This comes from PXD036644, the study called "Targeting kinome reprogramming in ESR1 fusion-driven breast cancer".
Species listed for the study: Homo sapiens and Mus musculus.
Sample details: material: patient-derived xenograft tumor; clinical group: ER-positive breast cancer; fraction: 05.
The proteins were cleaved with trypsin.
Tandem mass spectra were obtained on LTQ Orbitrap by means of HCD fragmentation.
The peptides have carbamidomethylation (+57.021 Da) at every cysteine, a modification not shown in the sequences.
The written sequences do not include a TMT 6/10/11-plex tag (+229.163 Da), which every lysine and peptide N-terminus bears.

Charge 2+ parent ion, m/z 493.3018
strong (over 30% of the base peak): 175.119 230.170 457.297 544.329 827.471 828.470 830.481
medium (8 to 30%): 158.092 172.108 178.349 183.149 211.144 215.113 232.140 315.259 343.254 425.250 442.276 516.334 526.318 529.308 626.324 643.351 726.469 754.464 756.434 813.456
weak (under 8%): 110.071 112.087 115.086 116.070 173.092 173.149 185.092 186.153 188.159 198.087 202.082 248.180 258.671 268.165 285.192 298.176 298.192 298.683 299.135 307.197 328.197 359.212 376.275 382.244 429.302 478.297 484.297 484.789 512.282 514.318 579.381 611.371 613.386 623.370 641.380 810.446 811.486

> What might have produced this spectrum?
* LNSPIGR, probability 0.99

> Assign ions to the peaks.
112.087 imm R-NH3
158.092 y1-NH3+
175.119 y1+
183.149 internal PI-CO
185.092 internal SP
202.082 internal NS
211.144 internal PI
215.113 y2-NH3+
230.170 cleaved tag
232.140 y2+
268.165 internal PIG
298.176 internal SPI
299.135 internal NSP
315.259 a1+
328.197 y3-NH3+
343.254 b1+
425.250 y4-NH3+
429.302 a2+
442.276 y4+
457.297 b2+
484.297 prec-H2O++
484.789 prec-NH3++
512.282 y5-NH3+
516.334 a3+
526.318 b3-H2O+
529.308 y5+
544.329 b3+
613.386 a4+
623.370 b4-H2O+
626.324 y6-NH3+
641.380 b4+
643.351 y6+
726.469 a5+
754.464 b5+
811.486 b6+